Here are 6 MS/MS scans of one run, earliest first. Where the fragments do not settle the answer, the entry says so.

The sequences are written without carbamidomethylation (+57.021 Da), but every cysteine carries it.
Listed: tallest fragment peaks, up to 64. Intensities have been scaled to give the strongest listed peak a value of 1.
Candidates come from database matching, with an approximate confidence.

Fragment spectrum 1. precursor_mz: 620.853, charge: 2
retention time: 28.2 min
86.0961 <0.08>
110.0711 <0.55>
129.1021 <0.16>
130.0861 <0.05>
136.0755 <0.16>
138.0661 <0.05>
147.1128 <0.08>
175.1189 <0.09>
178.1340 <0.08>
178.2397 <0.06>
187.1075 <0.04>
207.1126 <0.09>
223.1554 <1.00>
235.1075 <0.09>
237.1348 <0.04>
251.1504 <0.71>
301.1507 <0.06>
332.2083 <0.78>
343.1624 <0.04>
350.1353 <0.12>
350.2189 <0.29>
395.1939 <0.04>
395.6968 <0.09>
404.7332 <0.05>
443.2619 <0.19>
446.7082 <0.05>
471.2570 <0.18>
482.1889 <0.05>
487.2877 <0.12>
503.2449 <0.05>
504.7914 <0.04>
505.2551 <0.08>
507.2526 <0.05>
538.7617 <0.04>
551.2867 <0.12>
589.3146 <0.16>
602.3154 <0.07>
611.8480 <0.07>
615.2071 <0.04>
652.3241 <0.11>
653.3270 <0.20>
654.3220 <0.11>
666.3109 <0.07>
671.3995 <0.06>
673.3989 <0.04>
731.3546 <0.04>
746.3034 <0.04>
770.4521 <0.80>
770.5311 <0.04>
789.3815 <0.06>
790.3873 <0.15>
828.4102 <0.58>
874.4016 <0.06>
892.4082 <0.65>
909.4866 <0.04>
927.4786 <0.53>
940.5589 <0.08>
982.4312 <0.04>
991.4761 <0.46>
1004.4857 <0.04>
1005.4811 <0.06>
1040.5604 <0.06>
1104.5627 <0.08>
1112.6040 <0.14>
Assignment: KGDGIPSAIINR
Reliability: 70%
Close rivals: anything else (confidence 30%)
Neutral mass: 1239.691 Da
Explained peaks:
- y7, 770.4521
- a5, 443.2619
- b5, 471.2570
- y11, 1112.6040
- b6-NH3, 551.2867
- y1, 175.1189
- immonium L/I, 86.0961
- y9, 940.5589
- p-H2O²⁺, 611.8480
- b3, 301.1507
- y6, 673.3989

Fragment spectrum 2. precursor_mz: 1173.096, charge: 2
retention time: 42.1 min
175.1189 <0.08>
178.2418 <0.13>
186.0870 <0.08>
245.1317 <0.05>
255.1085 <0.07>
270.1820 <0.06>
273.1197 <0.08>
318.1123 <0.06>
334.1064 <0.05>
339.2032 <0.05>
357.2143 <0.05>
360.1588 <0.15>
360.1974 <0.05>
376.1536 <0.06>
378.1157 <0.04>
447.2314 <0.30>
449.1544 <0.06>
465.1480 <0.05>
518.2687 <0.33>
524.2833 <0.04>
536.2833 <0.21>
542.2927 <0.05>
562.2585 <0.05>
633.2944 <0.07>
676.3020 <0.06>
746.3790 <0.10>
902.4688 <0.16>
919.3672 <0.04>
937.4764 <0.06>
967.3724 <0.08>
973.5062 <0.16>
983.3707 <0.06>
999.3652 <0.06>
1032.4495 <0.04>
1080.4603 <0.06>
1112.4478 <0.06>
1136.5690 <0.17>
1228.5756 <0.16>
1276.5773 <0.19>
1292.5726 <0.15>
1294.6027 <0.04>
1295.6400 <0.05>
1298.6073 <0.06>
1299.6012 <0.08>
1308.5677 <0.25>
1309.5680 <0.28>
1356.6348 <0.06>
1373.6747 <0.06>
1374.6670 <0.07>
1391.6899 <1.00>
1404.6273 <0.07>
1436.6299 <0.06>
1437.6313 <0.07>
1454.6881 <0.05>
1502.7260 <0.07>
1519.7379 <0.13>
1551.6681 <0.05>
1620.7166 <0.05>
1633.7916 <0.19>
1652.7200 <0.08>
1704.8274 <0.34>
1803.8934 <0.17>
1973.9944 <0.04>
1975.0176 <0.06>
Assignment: GQSVGIVANQPSAYAGVLDANASR
Reliability: 99%
Close rivals: nothing close
Calculated mass: 2344.1771 Da | Neutral mass: 2344.177 Da
Explained peaks:
- y14, 1391.6899
- y17, 1704.8274
- y5, 518.2687
- y4, 447.2314
- y16, 1633.7916
- y11, 1136.5690
- y18, 1803.8934
- y10, 973.5062
- y9, 902.4688
- y15, 1519.7379
- y7, 746.3790
- b3, 273.1197
- y1, 175.1189
- b2, 186.0870
- y15-NH3, 1502.7260
- y6, 633.2944
- b3-H2O, 255.1085
- y14-NH3, 1374.6670
- int. VGI, 270.1820
- y14-H2O, 1373.6747
- b10-NH3, 937.4764
- b6, 542.2927
- int. SVGI, 357.2143
- b6-H2O, 524.2833
- y20, 1973.9944

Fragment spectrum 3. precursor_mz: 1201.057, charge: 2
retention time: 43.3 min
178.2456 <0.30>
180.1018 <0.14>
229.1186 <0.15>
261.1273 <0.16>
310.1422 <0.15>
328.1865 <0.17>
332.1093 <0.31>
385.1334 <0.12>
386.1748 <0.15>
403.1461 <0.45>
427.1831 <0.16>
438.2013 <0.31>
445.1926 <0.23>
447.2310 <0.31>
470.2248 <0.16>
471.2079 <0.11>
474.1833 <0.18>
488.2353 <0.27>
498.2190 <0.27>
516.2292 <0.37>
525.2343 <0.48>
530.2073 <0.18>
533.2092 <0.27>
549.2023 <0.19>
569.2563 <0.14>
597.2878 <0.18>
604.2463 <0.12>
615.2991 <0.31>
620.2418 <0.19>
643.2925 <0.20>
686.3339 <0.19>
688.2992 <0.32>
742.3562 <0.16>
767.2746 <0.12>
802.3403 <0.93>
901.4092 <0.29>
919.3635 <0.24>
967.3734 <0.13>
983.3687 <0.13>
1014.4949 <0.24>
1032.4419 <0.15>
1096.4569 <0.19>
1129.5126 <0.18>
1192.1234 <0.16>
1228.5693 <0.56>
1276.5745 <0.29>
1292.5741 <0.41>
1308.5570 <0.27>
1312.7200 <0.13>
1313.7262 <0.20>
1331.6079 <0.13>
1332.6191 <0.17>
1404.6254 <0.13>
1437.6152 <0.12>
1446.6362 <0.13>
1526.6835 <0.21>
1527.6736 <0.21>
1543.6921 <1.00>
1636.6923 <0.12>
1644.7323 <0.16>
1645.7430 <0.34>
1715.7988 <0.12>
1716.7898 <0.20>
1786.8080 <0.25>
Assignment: ASEDLVAATPDTTDLVNYSGAM[+31.9898]K
Reliability: 90%
Close rivals: nothing close
Calculated mass: 2400.1003 Da | Neutral mass: 2400.099 Da
Explained peaks:
- y14, 1543.6921
- y7, 802.3403
- y5, 525.2343
- b4, 403.1461
- b5, 516.2292
- y6, 688.2992
- b6, 615.2991
- y4, 438.2013
- int. SED, 332.1093
- y8, 901.4092
- a5, 488.2353
- b5-H2O, 498.2190
- y17, 1786.8080
- y9, 1014.4949
- int. SEDL, 445.1926
- y14-NH3, 1526.6835
- y16 iso1, 1716.7898
- int. PDTTDL, 643.2925
- b7, 686.3339
- int. PDTTD, 530.2073
- b6-H2O, 597.2878
- y10, 1129.5126
- int. DLV, 328.1865
- y12 iso1, 1332.6191
- y15, 1644.7323
- int. DL, 229.1186
- y2, 310.1422
- y12, 1331.6079
- y13, 1446.6362
- y16, 1715.7988
- b4-H2O, 385.1334

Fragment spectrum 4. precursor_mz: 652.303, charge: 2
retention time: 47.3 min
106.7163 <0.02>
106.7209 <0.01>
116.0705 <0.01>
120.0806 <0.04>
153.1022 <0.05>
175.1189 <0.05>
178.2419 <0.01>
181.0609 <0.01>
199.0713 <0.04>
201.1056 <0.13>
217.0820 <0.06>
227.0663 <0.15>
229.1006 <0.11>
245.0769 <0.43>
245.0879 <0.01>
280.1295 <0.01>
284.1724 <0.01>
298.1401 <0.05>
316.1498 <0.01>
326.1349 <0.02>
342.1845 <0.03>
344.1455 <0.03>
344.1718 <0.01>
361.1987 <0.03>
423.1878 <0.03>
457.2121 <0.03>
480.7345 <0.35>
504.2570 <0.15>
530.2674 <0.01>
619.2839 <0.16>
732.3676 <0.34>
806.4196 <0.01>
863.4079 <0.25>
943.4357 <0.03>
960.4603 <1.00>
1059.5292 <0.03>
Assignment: EDVPMLDE[+14.0157]WR
Reliability: 90%
Close rivals: nothing close
Calculated mass: 1302.5914 Da | Protein: Orotate phosphoribosyltransferase (pyrE, A0A0H5B1T6) | Protein positions: 193-202 | Organism: Prevotella intermedia | Neutral mass: 1302.591 Da
Explained peaks:
- y7, 960.4603
- b2, 245.0769
- y7²⁺, 480.7345
- y5, 732.3676
- y6, 863.4079
- y4, 619.2839
- y3, 504.2570
- b2-H2O, 227.0663
- int. PM-CO, 201.1056
- int. PM, 229.1006
- a2, 217.0820
- y1, 175.1189
- b3, 344.1455
- y2, 361.1987
- y8, 1059.5292
- b4-H2O, 423.1878
- int. PMLD, 457.2121
- int. PML, 342.1845
- y7-NH3, 943.4357
- b3-H2O, 326.1349
- y8²⁺, 530.2674
- y2-NH3, 344.1718
- a3, 316.1498

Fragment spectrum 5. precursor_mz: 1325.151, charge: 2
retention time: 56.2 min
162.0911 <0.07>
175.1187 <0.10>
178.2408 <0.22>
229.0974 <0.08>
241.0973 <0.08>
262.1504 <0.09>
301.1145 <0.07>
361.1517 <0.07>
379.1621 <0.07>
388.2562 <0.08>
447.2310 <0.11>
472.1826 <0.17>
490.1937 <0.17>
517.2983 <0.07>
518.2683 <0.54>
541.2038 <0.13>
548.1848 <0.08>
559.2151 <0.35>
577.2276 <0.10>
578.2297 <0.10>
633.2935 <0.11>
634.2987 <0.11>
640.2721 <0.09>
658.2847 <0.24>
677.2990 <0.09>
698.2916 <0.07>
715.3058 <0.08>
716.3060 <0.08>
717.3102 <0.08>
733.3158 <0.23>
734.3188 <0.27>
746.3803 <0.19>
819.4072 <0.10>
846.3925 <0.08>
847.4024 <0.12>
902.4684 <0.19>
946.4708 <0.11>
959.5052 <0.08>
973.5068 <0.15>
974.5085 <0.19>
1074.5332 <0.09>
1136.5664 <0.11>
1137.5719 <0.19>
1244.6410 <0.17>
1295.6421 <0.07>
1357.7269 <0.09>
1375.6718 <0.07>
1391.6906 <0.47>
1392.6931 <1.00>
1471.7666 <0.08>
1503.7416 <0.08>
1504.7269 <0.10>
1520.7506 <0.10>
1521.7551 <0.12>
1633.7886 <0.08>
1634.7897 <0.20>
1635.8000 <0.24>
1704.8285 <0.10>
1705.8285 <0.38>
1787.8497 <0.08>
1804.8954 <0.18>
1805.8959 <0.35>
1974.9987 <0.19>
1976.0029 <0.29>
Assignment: [+43.0058]-FNGQSVGIVANQPSAYAGVLDANASR
Reliability: 70%
Close rivals: anything else (confidence 30%)
Neutral mass: 2648.287 Da
Explained peaks:
- y5, 518.2683
- y14, 1391.6906
- y9, 902.4684
- y7, 746.3803
- y10 iso1, 974.5085
- y10, 973.5068
- y6, 633.2935
- y4, 447.2310
- y11, 1136.5664
- y1, 175.1187
- y17, 1704.8285
- y2, 262.1504
- y16, 1633.7886
- b7-NH3, 716.3060
- b18-NH3, 1787.8497
- int. DAN, 301.1145

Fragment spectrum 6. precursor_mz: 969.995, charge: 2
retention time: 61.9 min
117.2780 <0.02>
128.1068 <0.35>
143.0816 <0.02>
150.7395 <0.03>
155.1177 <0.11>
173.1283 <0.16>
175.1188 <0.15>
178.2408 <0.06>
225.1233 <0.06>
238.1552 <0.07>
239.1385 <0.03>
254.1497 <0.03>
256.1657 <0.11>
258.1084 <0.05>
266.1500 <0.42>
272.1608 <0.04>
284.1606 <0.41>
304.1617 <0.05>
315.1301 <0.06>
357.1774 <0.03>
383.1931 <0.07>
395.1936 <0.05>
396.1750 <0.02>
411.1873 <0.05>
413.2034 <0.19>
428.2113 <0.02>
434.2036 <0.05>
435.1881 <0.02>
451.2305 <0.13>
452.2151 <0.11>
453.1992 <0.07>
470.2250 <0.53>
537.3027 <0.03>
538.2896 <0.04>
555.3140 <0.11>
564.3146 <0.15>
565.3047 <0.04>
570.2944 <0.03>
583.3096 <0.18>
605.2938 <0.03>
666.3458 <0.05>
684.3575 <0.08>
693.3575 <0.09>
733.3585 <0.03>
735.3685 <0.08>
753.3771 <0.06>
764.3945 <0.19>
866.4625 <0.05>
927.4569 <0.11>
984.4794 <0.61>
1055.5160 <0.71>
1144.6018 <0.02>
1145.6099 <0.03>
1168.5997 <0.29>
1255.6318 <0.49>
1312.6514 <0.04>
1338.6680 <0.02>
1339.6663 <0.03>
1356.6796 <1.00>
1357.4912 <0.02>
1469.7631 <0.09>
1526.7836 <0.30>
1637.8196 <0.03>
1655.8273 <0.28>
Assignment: [+42.0106]-IQEGITSLAGYAEIFER
Reliability: 65%
Close rivals: anything else (confidence 35%)
Neutral mass: 1937.975 Da
Explained peaks:
- y12, 1356.6796
- y9, 1055.5160
- y8, 984.4794
- b4, 470.2250
- y11, 1255.6318
- b2-H2O, 266.1500
- b2, 284.1606
- a1, 128.1068
- y14, 1526.7836
- y10, 1168.5997
- y15, 1655.8273
- y6, 764.3945
- b3, 413.2034
- b5, 583.3096
- y4, 564.3146
- y1, 175.1188
- y3, 451.2305
- a2, 256.1657
- y7, 927.4569
- b4-H2O, 452.2151
- a5, 555.3140
- y13, 1469.7631
- y5, 693.3575
- b6, 684.3575
- b4-NH3, 453.1992
- b7-H2O, 753.3771
- int. QEG, 315.1301
- b6-H2O, 666.3458
- b8-H2O, 866.4625
- b3-H2O, 395.1936
- y3-NH3, 434.2036
- int. QE, 258.1084
- y2, 304.1617
- int. GIT, 272.1608
- y15-H2O, 1637.8196
- y12-H2O iso1, 1339.6663
- int. GIT-H2O, 254.1497
- int. QEGI, 428.2113
- y12-H2O, 1338.6680
- b3-NH3, 396.1750

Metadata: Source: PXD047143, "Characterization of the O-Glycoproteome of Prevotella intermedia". Source organism: Prevotella intermedia ATCC 25611 = DSM 20706. Conditions of this sample: strain: ATCC 25611. Digest: trypsin. For these measurements the instrument was Orbitrap Fusion Lumos and fragmentation was done by HCD.